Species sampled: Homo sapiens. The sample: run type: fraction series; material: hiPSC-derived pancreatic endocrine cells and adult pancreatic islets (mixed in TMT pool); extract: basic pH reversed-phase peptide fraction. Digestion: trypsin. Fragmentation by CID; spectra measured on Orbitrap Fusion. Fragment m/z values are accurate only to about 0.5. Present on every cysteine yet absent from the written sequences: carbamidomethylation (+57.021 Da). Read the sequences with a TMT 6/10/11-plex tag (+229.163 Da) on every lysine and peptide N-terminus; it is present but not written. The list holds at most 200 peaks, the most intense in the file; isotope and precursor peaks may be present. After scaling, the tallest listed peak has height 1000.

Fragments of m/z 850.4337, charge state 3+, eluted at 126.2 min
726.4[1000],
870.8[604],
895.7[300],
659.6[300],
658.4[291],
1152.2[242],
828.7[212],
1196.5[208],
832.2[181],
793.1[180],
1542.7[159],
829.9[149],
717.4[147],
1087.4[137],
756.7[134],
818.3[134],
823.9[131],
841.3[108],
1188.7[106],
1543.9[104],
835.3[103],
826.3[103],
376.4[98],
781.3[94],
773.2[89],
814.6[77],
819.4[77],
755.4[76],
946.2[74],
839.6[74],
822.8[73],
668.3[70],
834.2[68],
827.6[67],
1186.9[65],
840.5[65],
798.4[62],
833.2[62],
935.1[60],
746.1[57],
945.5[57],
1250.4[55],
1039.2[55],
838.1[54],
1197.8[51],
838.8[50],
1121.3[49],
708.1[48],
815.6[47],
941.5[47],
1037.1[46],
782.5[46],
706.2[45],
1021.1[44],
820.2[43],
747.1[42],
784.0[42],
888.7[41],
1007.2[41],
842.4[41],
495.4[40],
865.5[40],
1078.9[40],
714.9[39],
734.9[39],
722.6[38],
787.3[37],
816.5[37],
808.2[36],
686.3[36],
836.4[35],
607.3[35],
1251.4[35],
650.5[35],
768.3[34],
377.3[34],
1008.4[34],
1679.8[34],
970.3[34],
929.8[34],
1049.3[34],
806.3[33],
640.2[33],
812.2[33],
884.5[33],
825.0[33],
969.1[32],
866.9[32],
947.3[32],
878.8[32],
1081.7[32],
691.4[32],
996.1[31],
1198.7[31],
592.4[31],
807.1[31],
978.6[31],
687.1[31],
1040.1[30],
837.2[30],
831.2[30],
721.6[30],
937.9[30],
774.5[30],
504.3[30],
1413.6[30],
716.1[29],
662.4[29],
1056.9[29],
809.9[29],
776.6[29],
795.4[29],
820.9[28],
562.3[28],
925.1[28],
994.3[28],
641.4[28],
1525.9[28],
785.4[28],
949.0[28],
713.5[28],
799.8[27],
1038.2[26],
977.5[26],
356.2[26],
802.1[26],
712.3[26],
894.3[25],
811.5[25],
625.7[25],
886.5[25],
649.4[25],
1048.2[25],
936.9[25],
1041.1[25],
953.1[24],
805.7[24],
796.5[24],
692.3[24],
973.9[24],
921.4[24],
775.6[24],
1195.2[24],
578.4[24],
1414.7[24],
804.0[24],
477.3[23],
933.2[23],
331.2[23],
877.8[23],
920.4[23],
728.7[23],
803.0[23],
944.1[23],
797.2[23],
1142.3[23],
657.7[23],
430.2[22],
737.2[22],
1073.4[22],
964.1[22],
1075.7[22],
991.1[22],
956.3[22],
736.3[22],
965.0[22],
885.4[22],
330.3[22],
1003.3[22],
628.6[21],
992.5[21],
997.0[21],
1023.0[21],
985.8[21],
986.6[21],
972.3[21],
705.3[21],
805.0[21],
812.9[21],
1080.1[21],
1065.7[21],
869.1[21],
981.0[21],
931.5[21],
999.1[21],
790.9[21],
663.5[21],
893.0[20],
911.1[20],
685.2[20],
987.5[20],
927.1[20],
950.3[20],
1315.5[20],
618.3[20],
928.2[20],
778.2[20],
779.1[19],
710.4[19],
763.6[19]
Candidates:
- FYQINPEEYEHPNPWK (confident, 99%)
PTMs: only the fixed ones
Molecular formula: C115[13C]8H171N25[15N]2O32
Precursor mass error: +0.0 ppm
Backbone bonds with an ion: 6 of 15
Protein: F-box only protein 11 (FBXO11, Q86XK2)
Protein's organism: Homo sapiens
Neutral mass: 2548.279 Da
Residues the ladder does not order: F1-I4, P6-E10, P12-N13, P14-W15
Explained peaks: 376.4 -> y1 | 659.6 -> y3 | 781.3 -> b4 | 782.5 -> b4 isotope | 870.8 -> y5 | 895.7 -> b5 | 1087.4 -> y15++ or b15++ | 1542.7 -> b10 | 1543.9 -> b10 isotope | 1679.8 -> b11